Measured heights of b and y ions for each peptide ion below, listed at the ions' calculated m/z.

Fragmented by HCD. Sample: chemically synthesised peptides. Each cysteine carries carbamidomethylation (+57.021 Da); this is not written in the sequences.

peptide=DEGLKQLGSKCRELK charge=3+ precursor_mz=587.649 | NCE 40
147.113=56 [y1]; 245.077=95 [b2]; 260.197=29 [y2]; 302.098=100 [b3]; 389.239=4 [y3]
415.182=11 [b4]; 417.237=10 [y6++]; 460.753=12 [y7++]; 489.263=18 [y8++]; 545.341=11 [y4]
545.805=26 [y9++]; 609.835=40 [y10++]; 671.336=25 [b6]; 673.882=44 [y11++]; 705.371=49 [y5]
730.424=13 [y12++]; 758.935=38 [y13++]; 784.420=4 [b7]; 833.466=17 [y6]; 920.498=16 [y7]
928.473=3 [b9]; 977.520=65 [y8]; 1090.604=41 [y9]; 1218.662=18 [y10]

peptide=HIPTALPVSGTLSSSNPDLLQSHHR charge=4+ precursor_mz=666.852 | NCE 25
175.119=2 [y1]; 251.150=36 [b2]; 312.178=3 [y2]; 317.190=8 [b6++]; 332.667=1 [y5++]
365.716=44 [b7++]; 415.250=13 [b8++]; 445.751=2 [y7++]; 449.237=2 [y3]; 449.251=2 [b4]
458.766=9 [b9++]; 487.277=2 [b10++]; 520.288=18 [b5]; 530.938=2 [y14+++]; 536.269=3 [y4]
537.801=9 [b11++]; 551.791=8 [y9++]; 564.620=1 [y15+++]; 594.343=1 [b12++]; 608.813=4 [y10++]
612.638=2 [y17+++]; 633.372=88 [b6]; 637.859=3 [b13++]; 652.329=16 [y11++]; 664.327=5 [y5]
678.012=42 [y19+++]; 695.845=30 [y12++]; 715.706=1 [y20+++]; 739.361=100 [y13++]; 777.411=2 [y6]
795.903=28 [y14++]; 805.419=4 [y23+++]; 829.493=13 [b8]; 846.427=14 [y15++]; 874.937=25 [y16++]
890.495=3 [y7]; 916.525=4 [b9]; 918.453=36 [y17++]; 967.988=6 [y18++]; 973.547=4 [b10]
1016.514=8 [y19++]; 1074.594=5 [b11]; 1102.575=4 [y9]; 1303.650=1 [y11]; 1477.714=1 [y13]

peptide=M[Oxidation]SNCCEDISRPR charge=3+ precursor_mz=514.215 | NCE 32
175.119=5 [y1]; 235.075=16 [b2]; 258.156=8 [y4++]; 272.172=16 [y2]; 314.698=52 [y5++]
349.118=4 [b3]; 372.212=29 [y6++]; 436.733=60 [y7++]; 515.305=4 [y4]; 516.748=100 [y8++]
596.763=96 [y9++]; 628.389=11 [y5]; 653.785=100 [y10++]; 697.301=82 [y11++]; 743.416=3 [y6]
1032.489=2 [y8]

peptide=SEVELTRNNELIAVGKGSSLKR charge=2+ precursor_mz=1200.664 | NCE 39
175.119=100 [y1]; 217.082=58 [b2]; 303.214=8 [y2]; 316.150=30 [b3]; 416.298=6 [y3]
445.193=30 [b4]; 503.330=6 [y4]; 558.277=6 [b5]; 590.362=6 [y5]; 643.323=4 [b11++]
647.383=16 [y6]; 775.478=7 [y7]; 832.500=30 [y8]; 871.505=6 [y16++]; 905.987=4 [b17++]
929.469=6 [b8]; 931.568=14 [y9]; 978.571=14 [y18++]; 1002.605=29 [y10]; 1049.561=4 [b20++]
1092.627=13 [y20++]; 1115.690=15 [y11]; 1172.554=19 [b10]; 1228.774=19 [y12]; 1285.638=9 [b11]
1357.816=11 [y13]; 1398.722=11 [b12]; 1469.759=12 [b13]; 1471.859=9 [y14]; 1585.902=11 [y15]

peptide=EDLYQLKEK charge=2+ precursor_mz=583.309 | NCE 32
147.113=82 [y1]; 245.077=94 [b2]; 276.155=41 [y2]; 358.161=42 [b3]; 404.250=42 [y3]
404.732=31 [y6++]; 461.274=73 [y7++]; 517.334=57 [y4]; 518.787=20 [y8++]; 521.224=10 [b4]
645.393=73 [y5]; 808.456=100 [y6]; 921.540=29 [y7]; 1019.504=12 [b8]; 1036.567=11 [y8]

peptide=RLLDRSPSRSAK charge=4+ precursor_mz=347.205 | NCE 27
147.113=31 [y1]; 270.192=35 [b2]; 296.839=52 [y8+++]; 327.706=25 [b5++]; 361.212=48 [b9+++]
366.704=16 [y7++]; 371.222=24 [b6++]; 372.876=15 [y10+++]; 390.223=52 [b10+++]; 410.570=18 [y11+++]
413.902=100 [b11+++]; 498.303=49 [b4]; 558.810=23 [y10++]; 615.352=22 [y11++]

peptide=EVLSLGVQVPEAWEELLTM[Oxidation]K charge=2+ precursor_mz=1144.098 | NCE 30
147.113=2 [y1]; 229.118=41 [b2]; 294.148=12 [y2]; 342.202=19 [b3]; 395.196=29 [y3]
429.234=22 [b4]; 508.280=16 [y4]; 542.318=7 [b5]; 599.340=25 [b6]; 621.364=15 [y5]
681.834=4 [y11++]; 698.408=17 [b7]; 750.407=12 [y6]; 826.467=11 [b8]; 879.449=10 [y7]
925.535=13 [b9]; 1065.529=9 [y8]; 1136.566=7 [y9]; 1265.608=1 [y10]; 1362.661=100 [y11]
1461.729=18 [y12]; 1589.788=11 [y13]; 1688.856=4 [y14]; 1745.878=9 [y15]

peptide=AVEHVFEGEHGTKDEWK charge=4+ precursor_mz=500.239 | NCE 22
147.113=1 [y1]; 171.113=6 [b2]; 268.645=1 [b5++]; 289.134=1 [y4++]; 333.192=2 [y2]
334.166=1 [y8+++]; 342.179=1 [b6++]; 396.188=1 [y10+++]; 406.701=1 [b7++]; 432.217=1 [y7++]
437.214=1 [b4]; 439.202=1 [y11+++]; 462.235=1 [y3]; 474.565=1 [b13+++]; 488.225=2 [y12+++]
500.746=100 [y8++]; 512.907=1 [b14+++]; 521.248=1 [y13+++]; 536.283=1 [b5]; 555.922=1 [b15+++]
565.267=1 [y9++]; 566.934=4 [y14+++]; 568.262=1 [b10++]; 577.262=1 [y4]; 593.778=5 [y10++]
609.948=42 [y15+++]; 617.948=1 [b16+++]; 642.971=12 [y16+++]; 647.297=1 [b12++]; 658.299=4 [y11++]
683.351=1 [b6]; 731.833=3 [y12++]; 781.368=2 [y13++]; 812.394=1 [b7]; 863.426=1 [y7]
869.415=1 [b8]

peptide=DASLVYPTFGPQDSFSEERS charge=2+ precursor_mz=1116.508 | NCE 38
187.071=36 [b2]; 262.151=20 [y2]; 274.103=100 [b3]; 387.187=60 [b4]; 391.194=35 [y3]
486.256=26 [b5]; 520.236=11 [y4]; 591.257=13 [y10++]; 607.268=18 [y5]; 754.337=23 [y6]
841.369=100 [y7]; 956.396=19 [y8]; 1181.507=22 [y10]; 1238.528=40 [y11]; 1385.597=9 [y12]
1583.697=19 [y14]

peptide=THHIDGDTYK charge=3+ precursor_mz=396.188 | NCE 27
147.113=100 [y1]; 239.114=31 [b2]; 302.646=80 [b5++]; 310.176=80 [y2]; 376.173=92 [b3]
411.224=21 [y3]; 474.725=22 [y8++]; 543.254=54 [y9++]; 583.272=37 [y5]; 698.299=80 [y6]

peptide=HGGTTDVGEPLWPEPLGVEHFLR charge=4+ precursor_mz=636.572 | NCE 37
175.119=17 [y1]; 195.088=12 [b2]; 252.109=7 [b3]; 288.203=6 [y2]; 353.157=4 [b4]
363.164=8 [b8++]; 429.235=11 [y7++]; 435.271=11 [y3]; 454.204=5 [b5]; 485.777=14 [y8++]
534.303=100 [y9++]; 569.231=66 [b6]; 572.330=30 [y4]; 647.351=24 [y11++]; 668.300=36 [b7]
701.373=25 [y5]; 725.321=32 [b8]; 740.391=15 [y12++]; 800.441=10 [y6]; 845.459=4 [y14++]
854.364=69 [b9]; 857.463=66 [y7]; 970.547=24 [y8]; 1064.501=20 [b11]; 1067.600=94 [y9]
1196.642=12 [y10]; 1293.695=43 [y11]